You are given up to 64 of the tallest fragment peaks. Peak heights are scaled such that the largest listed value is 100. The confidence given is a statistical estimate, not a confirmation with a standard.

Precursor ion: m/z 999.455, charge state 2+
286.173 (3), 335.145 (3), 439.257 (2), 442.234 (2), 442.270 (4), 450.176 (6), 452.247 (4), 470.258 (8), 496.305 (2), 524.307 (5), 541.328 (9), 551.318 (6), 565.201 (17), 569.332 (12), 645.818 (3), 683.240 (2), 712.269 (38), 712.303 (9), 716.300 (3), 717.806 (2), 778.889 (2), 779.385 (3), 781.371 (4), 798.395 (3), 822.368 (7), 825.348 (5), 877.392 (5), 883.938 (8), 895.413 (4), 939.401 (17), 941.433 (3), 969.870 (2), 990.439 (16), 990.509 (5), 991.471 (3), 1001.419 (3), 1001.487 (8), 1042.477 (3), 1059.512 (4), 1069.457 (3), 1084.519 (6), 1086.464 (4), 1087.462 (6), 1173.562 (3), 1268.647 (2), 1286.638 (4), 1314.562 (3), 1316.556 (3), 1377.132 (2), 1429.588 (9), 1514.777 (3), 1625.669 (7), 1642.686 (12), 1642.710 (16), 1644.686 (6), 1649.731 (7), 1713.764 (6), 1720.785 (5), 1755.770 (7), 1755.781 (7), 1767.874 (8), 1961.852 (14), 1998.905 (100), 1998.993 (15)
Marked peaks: {"y2+": 335.15, "y3+": 450.18, "y4+": 565.20, "y5+": 712.27, "y6+": 825.35, "y7+": 939.40, "y8+": 1086.46, "y10+": 1314.56, "y11+": 1429.59, "y13+": 1642.69, "y14+": 1755.77, "b4+": 470.26, "b5+": 569.33, "b7+": 798.40, "b9+": 1059.51, "b10+": 1173.56, "b11+": 1286.64, "y8-NH3+": 1069.46, "y13-NH3+": 1625.67, "b4-H2O+": 452.25, "b5-H2O+": 551.32, "b7-NH3+": 781.37, "b8-NH3+": 895.41, "b9-NH3+": 1042.48, "b11-H2O+": 1268.65, "parent-H2O++": 990.44}
ID: ELLNVDNNFNIFDDC[Carbamidomethyl]R
Match confidence: 99%
Mods: carbamidomethylation on C15 | Formula: C85H128N24O30S | Intensity explained: 40% | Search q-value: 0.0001 | Protein: Endonuclease domain-containing 1 protein-like (LOC115191923, A0A674EMV0) | Observed mass: 1996.895 Da | Residues whose order the peaks leave open: E1-L2, C15-R16

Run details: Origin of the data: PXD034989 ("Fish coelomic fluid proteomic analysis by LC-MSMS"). Protease for the digest: trypsin. Run on timsTOF Pro.